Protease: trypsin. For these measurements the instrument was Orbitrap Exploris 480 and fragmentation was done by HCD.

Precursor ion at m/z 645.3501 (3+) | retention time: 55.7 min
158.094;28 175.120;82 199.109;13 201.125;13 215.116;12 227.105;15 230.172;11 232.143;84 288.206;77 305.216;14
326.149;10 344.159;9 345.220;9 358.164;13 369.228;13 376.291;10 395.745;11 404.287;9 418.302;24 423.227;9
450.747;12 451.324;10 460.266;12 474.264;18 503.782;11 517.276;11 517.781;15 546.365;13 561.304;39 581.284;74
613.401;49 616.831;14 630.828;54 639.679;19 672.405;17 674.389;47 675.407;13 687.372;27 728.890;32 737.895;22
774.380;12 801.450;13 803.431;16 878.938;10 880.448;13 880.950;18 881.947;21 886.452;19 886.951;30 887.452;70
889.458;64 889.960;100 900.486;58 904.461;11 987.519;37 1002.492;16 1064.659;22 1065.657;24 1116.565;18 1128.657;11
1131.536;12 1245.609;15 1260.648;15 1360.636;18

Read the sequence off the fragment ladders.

For precursor m/z 645.3501 and charge 3+: neutral mass 1933.028 Da.

y series from the C-terminal end, starting value H2O + H+ (19.018):
y1 175.120: +156.102 = R
y2 232.143: +57.023 = G
y 561.304: +329.161 = a gap (residues unknown)
y 674.389: +113.085 = L/I
y 803.431: +129.042 = E
y 900.486: +97.055 = P
y 987.519: +87.033 = S
y 1116.565: +129.046 = E
y 1245.609: +129.044 = E
y 1360.636: +115.027 = D
How far from the last y ion to MH+? 573.40 = a gap that may be L/I + R, after taking off the terminal +304.21 (this step gives no order)

The b series is read from the N-terminus and starts from a proton (1.007):
b1 418.302: +417.295 = L/I with the terminal +304.21
b 1260.648: +842.346 = a gap (residues unknown)

Joining the ladders at b 418.302 and y 1360.636: 156.11 = R

That gives [+304.2071]-LRDEESPEL[329.161 Da]GR; these steps do not settle the rest. Read L as L or I.

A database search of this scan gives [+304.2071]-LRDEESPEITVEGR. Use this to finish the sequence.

The gap of 329.161 is TVE, calculated 329.159.
The peptide's calculated mass is 1933.008 Da.

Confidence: confident, 99%
Peak labels:
158.094 → y1-NH3
175.120 → y1
199.109 → int PE-CO
201.125 → int TV
215.116 → y2-NH3
227.105 → int PE
232.143 → y2
305.216 → tag ion
344.159 → y3-NH3
345.220 → b3²⁺
418.302 → b1
450.747 → y8²⁺
474.264 → b5²⁺
517.781 → b6²⁺
561.304 → y5
630.828 → b8²⁺
639.679 → p-NH3³⁺
672.405 → b3-NH3
674.389 → y6
687.372 → b9²⁺
728.890 → b10-H2O²⁺
737.895 → b10²⁺
801.450 → b4-NH3
803.431 → y7
900.486 → y8
987.519 → y9
1116.565 → y10
1245.609 → y11
1260.648 → b8
1360.636 → y12